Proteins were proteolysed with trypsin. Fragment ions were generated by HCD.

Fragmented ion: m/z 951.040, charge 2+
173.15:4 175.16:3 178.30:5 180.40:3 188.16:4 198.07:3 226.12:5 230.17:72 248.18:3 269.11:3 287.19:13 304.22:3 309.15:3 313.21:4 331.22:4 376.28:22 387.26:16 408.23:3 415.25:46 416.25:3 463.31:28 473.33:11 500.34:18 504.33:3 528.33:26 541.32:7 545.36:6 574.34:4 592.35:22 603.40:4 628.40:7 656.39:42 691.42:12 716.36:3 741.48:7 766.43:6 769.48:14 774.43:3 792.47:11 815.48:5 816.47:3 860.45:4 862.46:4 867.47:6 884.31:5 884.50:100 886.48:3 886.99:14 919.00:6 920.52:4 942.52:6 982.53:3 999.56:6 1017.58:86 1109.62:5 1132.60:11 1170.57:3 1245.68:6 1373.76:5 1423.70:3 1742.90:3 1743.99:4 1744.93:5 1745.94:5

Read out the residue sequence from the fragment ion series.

A precursor at m/z 951.040 with charge 2+ means a neutral mass of 1900.065 Da.

y ladder as read from the C-terminus, with water plus a proton (19.018) as the base:
y1 376.28: +357.26 = K(+229.16)
y2 463.31: +87.03 = S
y3 592.35: +129.04 = E
y4 691.42: +99.07 = V
y5 792.47: +101.05 = T
y7 1017.58: +225.11 = a gap that fits P + Q (order open)
y8 1132.60: +115.02 = D
y9 1245.68: +113.08 = L/I
y10 1373.76: +128.08 = Q
Interval from the last y ion to the full peptide (MH+): 527.31 = an unread stretch

b ladder (N-terminus first), start = proton (1.007):
b1 287.19: +286.18 = G with the terminal +229.16
b2 415.25: +128.06 = Q
b3 528.33: +113.08 = L/I
b4 656.39: +128.06 = Q
b5 769.48: +113.09 = L/I
b6 884.50: +115.02 = D
b8 1109.62: +225.12 = a gap that fits P + Q (order open)

These singly charged ions give only part of the sequence: (tmt)-GQLQLD(225.12 Da)TVESK(tmt). Each L may be isoleucine.

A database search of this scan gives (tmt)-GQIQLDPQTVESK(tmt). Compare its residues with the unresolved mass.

PQ accounts for the 225.12 gap (calc. 225.111).
Whole peptide: calculated 1900.067 Da, measured 1900.065.

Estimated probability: 99%
Peaks accounted for: 226.12 (internal PQ), 230.17 (cleaved tag), 287.19 (b1), 376.28 (y1), 387.26 (a2), 415.25 (b2), 463.31 (y2), 500.34 (a3), 528.33 (b3), 574.34 (y3-H2O), 592.35 (y3), 628.40 (a4), 656.39 (b4), 691.42 (y4), 741.48 (a5), 769.48 (b5), 792.47 (y5), 867.47 (b6-NH3), 884.50 (b6), 942.52 (p-NH3++), 999.56 (y7-H2O), 1017.58 (y7), 1109.62 (b8), 1132.60 (y8), 1245.68 (y9), 1373.76 (y10)